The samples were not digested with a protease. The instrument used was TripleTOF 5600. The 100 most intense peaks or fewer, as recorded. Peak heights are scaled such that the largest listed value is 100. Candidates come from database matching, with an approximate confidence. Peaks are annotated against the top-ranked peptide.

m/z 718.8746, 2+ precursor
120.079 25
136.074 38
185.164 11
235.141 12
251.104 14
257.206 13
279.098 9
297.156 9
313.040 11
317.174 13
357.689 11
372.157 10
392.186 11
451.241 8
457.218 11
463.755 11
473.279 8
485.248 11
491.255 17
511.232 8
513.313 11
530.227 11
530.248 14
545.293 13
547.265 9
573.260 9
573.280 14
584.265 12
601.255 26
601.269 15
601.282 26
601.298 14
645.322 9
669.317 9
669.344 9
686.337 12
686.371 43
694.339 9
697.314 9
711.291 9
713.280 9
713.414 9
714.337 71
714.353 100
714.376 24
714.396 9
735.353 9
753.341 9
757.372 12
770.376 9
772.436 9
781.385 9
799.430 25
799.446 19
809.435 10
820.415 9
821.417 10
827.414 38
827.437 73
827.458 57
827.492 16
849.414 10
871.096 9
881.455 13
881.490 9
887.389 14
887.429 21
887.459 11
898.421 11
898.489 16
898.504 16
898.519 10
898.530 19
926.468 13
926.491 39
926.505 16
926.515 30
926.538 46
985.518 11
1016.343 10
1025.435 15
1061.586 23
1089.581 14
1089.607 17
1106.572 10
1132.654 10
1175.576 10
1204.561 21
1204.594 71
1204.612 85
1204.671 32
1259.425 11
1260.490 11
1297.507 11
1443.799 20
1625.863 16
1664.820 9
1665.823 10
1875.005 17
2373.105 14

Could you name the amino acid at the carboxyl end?
Threonine, written T.

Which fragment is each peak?
714.353: b7, 827.437: b8, 1204.594: b11, 136.074: imm(Y), 1061.586: a10, 799.446: a8, 491.255: int(LVYD), 926.505: b9, 898.504: a9, 601.269: b6, 573.280: a6, 1089.581: b10, 545.293: b10 2+, 530.227: b5, 463.755: b9 2+, 392.186: int(YDI), 809.435: b8-H2O, 697.314: b7-NH3, 511.232: y4

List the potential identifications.
RDSNGAILVYDIT - 99%

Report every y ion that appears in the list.
y4.

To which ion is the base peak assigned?
The signal at m/z 714.353 corresponds to b7, namely the first 7 residues (RDSNGAI), charge 1+.

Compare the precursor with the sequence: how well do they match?
m/z calculated: 718.8726. Resulting error: +2.7 ppm.